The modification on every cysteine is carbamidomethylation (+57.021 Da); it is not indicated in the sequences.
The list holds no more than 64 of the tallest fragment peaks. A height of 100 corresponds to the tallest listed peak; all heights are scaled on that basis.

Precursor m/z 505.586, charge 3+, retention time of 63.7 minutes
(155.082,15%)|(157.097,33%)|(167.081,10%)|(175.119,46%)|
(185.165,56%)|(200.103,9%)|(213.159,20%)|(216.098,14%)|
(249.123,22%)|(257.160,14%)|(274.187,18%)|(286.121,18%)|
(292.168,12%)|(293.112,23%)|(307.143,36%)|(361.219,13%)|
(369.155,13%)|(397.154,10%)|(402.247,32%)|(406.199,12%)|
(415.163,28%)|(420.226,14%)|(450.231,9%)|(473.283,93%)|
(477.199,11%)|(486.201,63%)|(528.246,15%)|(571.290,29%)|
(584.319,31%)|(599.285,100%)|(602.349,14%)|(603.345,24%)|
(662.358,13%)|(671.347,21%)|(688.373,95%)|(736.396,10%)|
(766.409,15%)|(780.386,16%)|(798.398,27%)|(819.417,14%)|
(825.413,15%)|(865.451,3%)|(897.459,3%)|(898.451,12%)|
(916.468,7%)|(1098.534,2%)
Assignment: IPGMEAPMSQAQVR, 99%
Molecular formula: C63H107N19O20S2; Explained intensity: 61%; Backbone bonds with an ion: 8 of 13; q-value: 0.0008; Taxon: Salmo salar; Precursor neutral mass: 1513.736 Da; Residues whose order the peaks leave open: I1-E5, S9-Q10
Fragment annotation: 155.082 internal PG, 175.119 y1, 200.103 internal QA, 216.098 internal SQ, 257.160 y2-NH3, 274.187 y2, 286.121 internal PGM, 402.247 y3, 415.163 internal PGME, 473.283 y4, 486.201 internal PGMEA, 528.246 b5, 571.290 a6, 584.319 y5-NH3, 599.285 b6, 671.347 y6-NH3, 688.373 y6, 819.417 y7, 898.451 y8-H2O, 916.468 y8, 1098.534 y10-H2O

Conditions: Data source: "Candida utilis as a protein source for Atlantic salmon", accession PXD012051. The sample was prepared from Salmo salar. Sample conditions: material: blood plasma. The digest was prepared with trypsin. Source instrument: Q Exactive.